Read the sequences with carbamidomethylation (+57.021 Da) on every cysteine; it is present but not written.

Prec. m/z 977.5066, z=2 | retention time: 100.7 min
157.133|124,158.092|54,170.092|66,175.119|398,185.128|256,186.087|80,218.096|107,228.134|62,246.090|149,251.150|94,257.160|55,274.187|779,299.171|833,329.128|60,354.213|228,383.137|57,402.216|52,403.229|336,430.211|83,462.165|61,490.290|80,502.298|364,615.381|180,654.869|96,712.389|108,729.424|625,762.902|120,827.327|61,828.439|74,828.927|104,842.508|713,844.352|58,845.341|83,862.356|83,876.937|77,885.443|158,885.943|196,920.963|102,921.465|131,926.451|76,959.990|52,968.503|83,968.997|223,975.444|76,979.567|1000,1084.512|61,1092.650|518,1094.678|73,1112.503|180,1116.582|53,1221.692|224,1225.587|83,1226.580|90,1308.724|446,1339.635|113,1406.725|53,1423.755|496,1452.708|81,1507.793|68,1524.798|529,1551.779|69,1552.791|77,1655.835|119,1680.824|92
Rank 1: LANMTDSELHLNIVEVR (secure, 99%)
Monoisotopic mass: 1952.9990 Da; Precursor error: -0.2 ppm; Matched intensity: 90%; Species: Ruegeria pomeroyi; Precursor neutral mass: 1952.999 Da; Order not shown by the fragments: none
Matched peaks:
157.133|124 a2,158.092|54 y1-NH3,170.092|66 n/a,175.119|398 y1,185.128|256 b2,186.087|80 int. AN,218.096|107 int. NM-CO,228.134|62 int. LN,246.090|149 int. NM,251.150|94 int. LH,257.160|55 y2-NH3,274.187|779 y2,299.171|833 b3,329.128|60 n/a,354.213|228 n/a,383.137|57 n/a,402.216|52 a4,403.229|336 y3,430.211|83 b4,462.165|61 int. NMTD,490.290|80 y8 2+,502.298|364 y4,615.381|180 y5,654.869|96 y11 2+,712.389|108 n/a,729.424|625 y6,762.902|120 y13 2+,827.327|61 n/a,828.439|74 n/a,828.927|104 n/a,842.508|713 y7,844.352|58 b8-H2O,845.341|83 b8-NH3,862.356|83 b8,876.937|77 y15-NH3 2+,885.443|158 y15 2+,885.943|196 y15 2+ M+1,920.963|102 y16 2+,921.465|131 y16 2+ M+1,926.451|76 n/a,959.990|52 n/a,968.503|83 precursor-H2O 2+,968.997|223 precursor-NH3 2+,975.444|76 b9,979.567|1000 y8,1084.512|61 a10,1092.650|518 y9,1094.678|73 n/a,1112.503|180 b10,1116.582|53 n/a,1221.692|224 y10,1225.587|83 b11,1226.580|90 n/a,1308.724|446 y11,1339.635|113 b12,1406.725|53 y12-NH3,1423.755|496 y12,1452.708|81 b13,1507.793|68 n/a,1524.798|529 y13,1551.779|69 b14,1552.791|77 b14 M+1,1655.835|119 y14,1680.824|92 b15

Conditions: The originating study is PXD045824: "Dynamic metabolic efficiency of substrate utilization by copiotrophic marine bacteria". Species in the dataset: Alteromonas macleodii and Ruegeria pomeroyi DSS-3. Protease used: trypsin. Instrument: Orbitrap Fusion.